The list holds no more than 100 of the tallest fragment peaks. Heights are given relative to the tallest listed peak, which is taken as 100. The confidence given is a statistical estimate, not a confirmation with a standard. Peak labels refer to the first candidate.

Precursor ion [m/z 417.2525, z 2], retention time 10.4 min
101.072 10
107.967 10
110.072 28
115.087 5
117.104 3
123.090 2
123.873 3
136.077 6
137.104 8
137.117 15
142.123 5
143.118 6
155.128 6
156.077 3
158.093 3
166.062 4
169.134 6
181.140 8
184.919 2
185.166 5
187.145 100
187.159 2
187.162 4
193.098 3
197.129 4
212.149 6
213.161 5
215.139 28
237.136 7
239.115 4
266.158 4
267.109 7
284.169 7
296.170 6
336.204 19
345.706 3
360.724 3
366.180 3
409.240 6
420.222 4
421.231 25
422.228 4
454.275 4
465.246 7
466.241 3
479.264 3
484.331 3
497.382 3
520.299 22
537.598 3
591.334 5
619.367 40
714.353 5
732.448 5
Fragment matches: imm(H) (110.07), y1-H2O (137.12), y1 (155.13), internal-LV-CO (185.17), a2 (187.15), b2-H2O (197.13), internal-LV (213.16), b2 (215.14), internal-VH (237.14), internal-HE-CO (239.12), y2-H2O (266.16), internal-HE (267.11), y2 (284.17), internal-VVH (336.20), internal-VHE (366.18), y3 (421.23), internal-VVHE (465.25), y4 (520.30), y5 (619.37), y6 (732.45)
Shortlist:
#1 TLVVHEK[Label:13C(6)15N(2)]: 0.99
Modifications: a heavy SILAC label on K7 | Monoisotopic mass: 832.4898 Da | Share of listed intensity explained: 69% | Bonds covered: 6 of 6 | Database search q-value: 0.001 | Protein match: Superoxide dismutase [Cu-Zn] (SOD1, P00441) | Taxon: Homo sapiens | Order taken from the database: none

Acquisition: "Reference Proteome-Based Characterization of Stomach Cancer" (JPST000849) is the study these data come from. Derived from Homo sapiens. Sample details: strain: SNU-16; material: cells; health: stomach cancer; fraction: fraction 6. Protease: trypsin. The peptide ions were fragmented by HCD; the mass spectrometer was Q Exactive.